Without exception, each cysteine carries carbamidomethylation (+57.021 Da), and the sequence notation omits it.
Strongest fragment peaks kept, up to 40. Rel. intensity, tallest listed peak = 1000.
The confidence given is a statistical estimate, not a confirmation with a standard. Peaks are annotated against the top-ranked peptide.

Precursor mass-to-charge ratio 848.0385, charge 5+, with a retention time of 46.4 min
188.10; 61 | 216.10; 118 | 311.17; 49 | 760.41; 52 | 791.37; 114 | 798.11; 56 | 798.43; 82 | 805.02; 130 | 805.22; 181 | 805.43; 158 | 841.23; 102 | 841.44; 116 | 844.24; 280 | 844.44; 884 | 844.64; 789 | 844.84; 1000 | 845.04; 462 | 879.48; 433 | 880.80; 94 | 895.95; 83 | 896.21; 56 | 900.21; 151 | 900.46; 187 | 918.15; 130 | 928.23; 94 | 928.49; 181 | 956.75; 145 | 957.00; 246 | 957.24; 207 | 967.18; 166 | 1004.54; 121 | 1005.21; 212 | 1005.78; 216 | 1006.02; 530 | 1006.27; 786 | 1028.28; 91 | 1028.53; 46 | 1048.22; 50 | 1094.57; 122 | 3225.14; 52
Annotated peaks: 760.41: y21+++, 798.11: y22+++ +L, 879.48: y24+++ +PF, 1004.54: y27+++ +IFD, 1048.22: y28+++ +M, 216.10: b2+ +QS, 918.15: b24+++, 791.37: b14-H2O++, 188.10: a2+, 844.24: prec-H2O^5, 844.44: prec-NH3^5, 311.17: int. PVN, 844.64: prec-NH3^5 isotope, 844.84: prec-NH3^5 2nd isotope, 845.04: prec-NH3^5 3rd isotope
Matches:
#1 QSPVNIETSHMIFDPFLTPLRINTGGRKVSGTMYNTGR via the M+1 peak	55%
Measured neutral mass: 4235.156 Da (M+1 peak)

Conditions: The biological source of the sample is Homo sapiens. The protease here was trypsin. Fragmentation: HCD.